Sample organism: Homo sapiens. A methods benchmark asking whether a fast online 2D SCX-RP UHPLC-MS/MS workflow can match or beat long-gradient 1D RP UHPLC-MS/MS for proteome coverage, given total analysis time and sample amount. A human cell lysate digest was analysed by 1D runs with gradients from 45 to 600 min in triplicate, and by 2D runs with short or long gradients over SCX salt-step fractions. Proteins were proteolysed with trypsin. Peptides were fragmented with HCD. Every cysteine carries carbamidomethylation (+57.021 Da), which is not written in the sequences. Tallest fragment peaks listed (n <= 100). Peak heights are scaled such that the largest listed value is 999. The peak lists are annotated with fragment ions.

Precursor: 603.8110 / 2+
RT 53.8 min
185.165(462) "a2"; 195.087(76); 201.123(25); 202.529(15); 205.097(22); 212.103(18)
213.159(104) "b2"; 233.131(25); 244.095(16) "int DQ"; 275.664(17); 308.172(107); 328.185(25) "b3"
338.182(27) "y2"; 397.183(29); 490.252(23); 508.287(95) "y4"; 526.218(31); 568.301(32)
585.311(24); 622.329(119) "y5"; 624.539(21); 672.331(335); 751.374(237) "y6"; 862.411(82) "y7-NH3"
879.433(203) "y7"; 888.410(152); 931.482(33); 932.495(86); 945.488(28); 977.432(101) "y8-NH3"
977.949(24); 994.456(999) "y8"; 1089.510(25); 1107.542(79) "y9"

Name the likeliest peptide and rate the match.
VIDQQ(deam)NGLYR (90%); VIDQQN(deam)GLYR (5%)
These differ only in where the modification sits.

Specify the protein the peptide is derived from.
Replication protein A 70 kDa DNA-binding subunit (RPA1, P27694), residues 490 to 499.

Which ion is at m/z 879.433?
The ion y7 accounts for m/z 879.433: the last 7 residues (QQNGLYR), charge 1+.